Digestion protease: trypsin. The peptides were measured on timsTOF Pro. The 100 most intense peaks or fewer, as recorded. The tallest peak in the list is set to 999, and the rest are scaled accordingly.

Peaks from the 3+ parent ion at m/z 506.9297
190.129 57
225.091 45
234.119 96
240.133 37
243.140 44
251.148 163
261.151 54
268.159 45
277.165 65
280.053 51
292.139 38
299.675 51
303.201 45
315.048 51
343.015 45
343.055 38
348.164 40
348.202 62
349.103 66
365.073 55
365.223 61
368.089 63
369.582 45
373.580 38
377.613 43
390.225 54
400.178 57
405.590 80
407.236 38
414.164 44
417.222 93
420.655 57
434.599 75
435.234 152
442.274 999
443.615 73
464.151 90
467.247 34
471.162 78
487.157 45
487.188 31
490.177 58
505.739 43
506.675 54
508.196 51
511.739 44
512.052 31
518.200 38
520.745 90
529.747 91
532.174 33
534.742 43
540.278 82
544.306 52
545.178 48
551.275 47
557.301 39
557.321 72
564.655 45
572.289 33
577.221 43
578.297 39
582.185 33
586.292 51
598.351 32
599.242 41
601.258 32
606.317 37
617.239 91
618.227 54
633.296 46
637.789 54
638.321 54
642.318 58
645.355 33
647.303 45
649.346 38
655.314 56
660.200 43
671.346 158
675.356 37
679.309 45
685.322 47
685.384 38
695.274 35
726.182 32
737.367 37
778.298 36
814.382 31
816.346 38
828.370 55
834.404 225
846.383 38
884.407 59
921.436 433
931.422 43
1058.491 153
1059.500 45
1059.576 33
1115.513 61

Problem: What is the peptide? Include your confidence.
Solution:
1) LHPLHSYNDPAVR, 99%

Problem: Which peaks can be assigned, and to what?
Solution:
442.27 y4
557.30 y5
671.35 y6
834.40 y7
921.44 y8
1058.49 y9
529.75 y9++
586.29 y10++
251.15 b2
348.20 b3
598.35 b5
299.68 b5++
685.38 b6
540.28 y5-NH3
520.75 y9-H2O++
435.23 int(PLHS)
1059.50 y9 isotope